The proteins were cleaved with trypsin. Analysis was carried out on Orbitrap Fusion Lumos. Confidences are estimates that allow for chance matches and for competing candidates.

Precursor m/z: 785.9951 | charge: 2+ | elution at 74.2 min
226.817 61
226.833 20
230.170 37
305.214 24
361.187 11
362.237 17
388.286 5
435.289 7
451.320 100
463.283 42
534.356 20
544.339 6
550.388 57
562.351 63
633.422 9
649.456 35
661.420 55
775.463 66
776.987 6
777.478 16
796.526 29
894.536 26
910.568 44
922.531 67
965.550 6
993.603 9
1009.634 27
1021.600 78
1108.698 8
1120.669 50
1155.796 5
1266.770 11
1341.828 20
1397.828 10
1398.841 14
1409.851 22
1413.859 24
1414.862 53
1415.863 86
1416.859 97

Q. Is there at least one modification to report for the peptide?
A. Yes, as follows: a TMTpro tag on the N-terminus and a TMTpro tag on K9.

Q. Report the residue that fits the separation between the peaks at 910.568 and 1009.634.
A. Taking the difference yields 99.066, in agreement with valine (V), residue mass 99.068.

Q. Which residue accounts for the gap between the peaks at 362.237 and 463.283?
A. Observed difference: 101.046. Matching residue: threonine (T). Residue mass: 101.048.

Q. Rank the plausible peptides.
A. {"[TMTpro]-GTVVNFVVK[TMTpro]": "firm"}

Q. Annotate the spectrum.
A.
m/z 451.320: y(1)
m/z 1021.600: b(7)
m/z 922.531: b(6)
m/z 775.463: b(5)
m/z 562.351: b(3)
m/z 550.388: y(2)
m/z 661.420: b(4)
m/z 1120.669: b(8)
m/z 910.568: y(5)
m/z 463.283: b(2)
m/z 649.456: y(3)
m/z 796.526: y(4)
m/z 1009.634: y(6)
m/z 894.536: a(6)
m/z 305.214: intact tag
m/z 534.356: a(3)
m/z 362.237: b(1)
m/z 777.478: parent-NH3++
m/z 361.187: int(VNF)
m/z 633.422: a(4)
m/z 993.603: a(7)
m/z 1108.698: y(7)
m/z 435.289: a(2)
m/z 776.987: parent-H2O++
m/z 544.339: b(3)-H2O

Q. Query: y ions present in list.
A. y1, y2, y3, y4, y5, y6 and y7.

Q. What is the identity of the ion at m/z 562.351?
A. The identity of the m/z 562.351 peak is b(3): the first 3 residues (GTV), charge 1+.